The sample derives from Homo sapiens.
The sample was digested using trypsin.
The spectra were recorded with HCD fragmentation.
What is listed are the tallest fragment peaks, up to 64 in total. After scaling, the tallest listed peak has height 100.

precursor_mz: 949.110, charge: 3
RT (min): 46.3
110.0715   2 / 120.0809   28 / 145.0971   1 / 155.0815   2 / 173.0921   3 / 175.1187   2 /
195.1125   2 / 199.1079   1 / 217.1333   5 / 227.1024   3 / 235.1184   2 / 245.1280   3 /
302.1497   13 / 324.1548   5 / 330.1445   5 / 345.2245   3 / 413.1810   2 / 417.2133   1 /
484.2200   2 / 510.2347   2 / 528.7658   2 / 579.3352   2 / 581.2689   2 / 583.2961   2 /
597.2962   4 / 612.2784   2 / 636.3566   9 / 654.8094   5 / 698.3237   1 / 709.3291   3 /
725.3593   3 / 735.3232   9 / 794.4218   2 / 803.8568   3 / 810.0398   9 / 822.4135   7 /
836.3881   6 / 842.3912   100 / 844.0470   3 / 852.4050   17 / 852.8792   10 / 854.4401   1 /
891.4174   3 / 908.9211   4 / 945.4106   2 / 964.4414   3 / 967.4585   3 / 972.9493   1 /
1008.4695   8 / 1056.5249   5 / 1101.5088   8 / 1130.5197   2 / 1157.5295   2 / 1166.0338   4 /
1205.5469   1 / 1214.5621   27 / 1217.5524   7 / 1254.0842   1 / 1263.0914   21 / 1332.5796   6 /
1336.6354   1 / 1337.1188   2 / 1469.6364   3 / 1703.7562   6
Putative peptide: ATFPPEWAQLPHHDSYDSEGPHGLR picked at isotope +1
Assignment confidence: 90%
Could also be: none close
Bond coverage: 19 of 24
Order not fixed by the main ion series: A1-T2, D17-E19, P21-H22, G23-L24
Labelled peaks: y1 (175.1187), y3 (345.2245), y5 (579.3352), y6 (636.3566), y9 (967.4585), y10 (1130.5197), y11 (1217.5524), y12 (1332.5796), y13 (1469.6364), y13++ (735.3232), y14++ (803.8568), y15 (1703.7562), y16++ (908.9211), y17++ (972.9493), y18++ (1008.4695), y19++ (1101.5088), y20++ (1166.0338), y21++ (1214.5621), y22++ (1263.0914), y22+++ (842.3912), y23+++ (891.4174), b2 (173.0921), b4 (417.2133), y17-NH3++ (964.4414), y21-H2O++ (1205.5469), y22-H2O++ (1254.0842), b2-H2O (155.0815), b3-H2O (302.1497), a2 (145.0971), PP internal (195.1125), PE-CO internal (199.1079), FP-CO internal (217.1333), PE internal (227.1024), PH internal (235.1184), FP internal (245.1280), PPE internal (324.1548), PEW internal (413.1810), PEWA internal (484.2200), PPEW internal (510.2347), PPEWA internal (581.2689), PEWAQ internal (612.2784), PPEWAQ internal (709.3291), PEWAQL internal (725.3593), imm H (110.0715), imm F (120.0809)